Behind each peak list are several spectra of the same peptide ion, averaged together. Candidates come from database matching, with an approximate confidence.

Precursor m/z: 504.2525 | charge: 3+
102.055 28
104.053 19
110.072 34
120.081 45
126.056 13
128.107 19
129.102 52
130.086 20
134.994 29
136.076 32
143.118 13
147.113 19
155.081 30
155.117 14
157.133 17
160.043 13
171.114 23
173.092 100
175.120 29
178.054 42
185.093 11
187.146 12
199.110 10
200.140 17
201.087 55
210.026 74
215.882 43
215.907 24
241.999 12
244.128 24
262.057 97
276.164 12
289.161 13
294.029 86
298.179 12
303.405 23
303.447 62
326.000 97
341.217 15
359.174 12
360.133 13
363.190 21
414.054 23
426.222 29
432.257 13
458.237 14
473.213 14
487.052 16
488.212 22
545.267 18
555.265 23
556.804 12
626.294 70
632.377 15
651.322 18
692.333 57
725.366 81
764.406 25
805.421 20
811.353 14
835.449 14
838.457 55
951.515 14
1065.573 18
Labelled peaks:
mz,ion
175.120,y1 +R
289.161,y2 +N
426.222,y3 +H
555.265,y4 +E
626.294,y5 +A
725.366,y6 +V
363.190,y6++
838.457,y7 +L
951.515,y8 +L
1065.573,y9 +N
201.087,b2 +AE
173.092,a2
341.217,internal-NLL
359.174,internal-MNL
360.133,internal-NMN
473.213,internal-NMNL
102.055,immonium E
104.053,immonium M
110.072,immonium H
Candidate: AENMNLLVAEHNR
Certainty: very high
Runners-up: none in contention
Theoretical neutral mass: 1509.7358 Da
Intensity explained: 33%
Backbone bonds with an ion: 10 of 12
Order not shown by the fragments: A1-E2, N3-M4

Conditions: The sample derives from Escherichia coli. The fragmentation method was HCD.